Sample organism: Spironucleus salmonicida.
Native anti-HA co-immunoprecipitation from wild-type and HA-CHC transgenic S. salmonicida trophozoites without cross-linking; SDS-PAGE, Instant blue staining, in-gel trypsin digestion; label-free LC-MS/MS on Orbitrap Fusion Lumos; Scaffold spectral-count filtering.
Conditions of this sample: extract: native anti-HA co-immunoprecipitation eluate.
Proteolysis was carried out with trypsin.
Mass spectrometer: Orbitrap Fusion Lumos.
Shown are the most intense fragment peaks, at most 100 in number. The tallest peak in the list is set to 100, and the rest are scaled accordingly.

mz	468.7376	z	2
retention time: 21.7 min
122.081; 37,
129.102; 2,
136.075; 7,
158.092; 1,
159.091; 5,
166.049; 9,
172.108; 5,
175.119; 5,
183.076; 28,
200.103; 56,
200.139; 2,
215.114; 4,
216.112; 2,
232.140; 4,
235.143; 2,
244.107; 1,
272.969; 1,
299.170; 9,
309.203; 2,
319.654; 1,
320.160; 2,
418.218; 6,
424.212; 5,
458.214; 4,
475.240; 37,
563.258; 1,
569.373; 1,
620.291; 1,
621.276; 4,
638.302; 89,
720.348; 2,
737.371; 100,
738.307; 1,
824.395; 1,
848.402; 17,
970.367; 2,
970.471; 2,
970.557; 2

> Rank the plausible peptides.
AQVYGWGR (very strong)

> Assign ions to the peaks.
175.12 -> y1, 232.14 -> y2, 418.22 -> y3, 475.24 -> y4, 638.30 -> y5, 319.65 -> y5++, 737.37 -> y6, 200.10 -> b2, 299.17 -> b3, 158.09 -> y1-NH3, 215.11 -> y2-NH3, 458.21 -> y4-NH3, 621.28 -> y5-NH3, 720.35 -> y6-NH3, 848.40 -> y7-NH3, 183.08 -> b2-NH3, 172.11 -> a2, 216.11 -> internal-GW-CO, 244.11 -> internal-GW, 320.16 -> internal-VYG, 136.08 -> immonium Y, 159.09 -> immonium W

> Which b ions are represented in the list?
b2 and b3.

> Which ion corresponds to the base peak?
m/z 737.371 corresponds to y6, i.e. the last 6 residues (VYGWGR), charge 1+.

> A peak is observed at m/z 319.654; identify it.
The ion observed at m/z 319.654 is y5++. It represents the last 5 residues (YGWGR), charge 2+.

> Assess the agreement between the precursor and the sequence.
Theory gives m/z 468.7380; the error is then -0.7 ppm.